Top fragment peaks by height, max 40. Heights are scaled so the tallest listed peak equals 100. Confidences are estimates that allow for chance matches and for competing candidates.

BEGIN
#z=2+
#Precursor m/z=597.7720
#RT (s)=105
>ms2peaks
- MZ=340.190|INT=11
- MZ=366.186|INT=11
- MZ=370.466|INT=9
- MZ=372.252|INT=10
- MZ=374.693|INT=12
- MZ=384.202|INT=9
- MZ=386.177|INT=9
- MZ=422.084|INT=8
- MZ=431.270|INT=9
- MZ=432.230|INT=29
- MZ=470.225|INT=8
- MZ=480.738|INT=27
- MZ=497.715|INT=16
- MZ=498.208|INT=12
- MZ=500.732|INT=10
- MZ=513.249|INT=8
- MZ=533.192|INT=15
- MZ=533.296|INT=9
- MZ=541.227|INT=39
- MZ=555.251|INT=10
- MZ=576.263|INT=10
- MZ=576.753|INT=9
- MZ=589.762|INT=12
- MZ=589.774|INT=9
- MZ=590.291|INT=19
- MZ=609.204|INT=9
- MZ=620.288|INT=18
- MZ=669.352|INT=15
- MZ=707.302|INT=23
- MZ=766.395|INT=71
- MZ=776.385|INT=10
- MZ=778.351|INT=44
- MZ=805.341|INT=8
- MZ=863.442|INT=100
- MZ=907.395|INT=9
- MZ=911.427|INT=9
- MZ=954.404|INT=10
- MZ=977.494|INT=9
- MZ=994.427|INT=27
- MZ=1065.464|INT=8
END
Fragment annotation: y5 at 707.30 | y6 +A at 778.35 | y7 +E at 907.40 | y8 +S at 994.43 | y8^2 at 497.72 | y9^2 +S at 541.23 | b5-H2O at 470.23
Interpretation: LSSEAEEHHR
Reliability: 90%
Other possibilities: none in contention
Mass error: -10.9 ppm; Share of listed intensity explained: 24%; Bond coverage: 5 of 9; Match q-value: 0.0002; Specificity: one end was not made by the enzyme

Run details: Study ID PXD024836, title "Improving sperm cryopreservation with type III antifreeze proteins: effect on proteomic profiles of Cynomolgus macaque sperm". The sample: organism: Macaca fascicularis; material: sperm. Proteolysis: trypsin. Spectra were acquired on timsTOF Pro.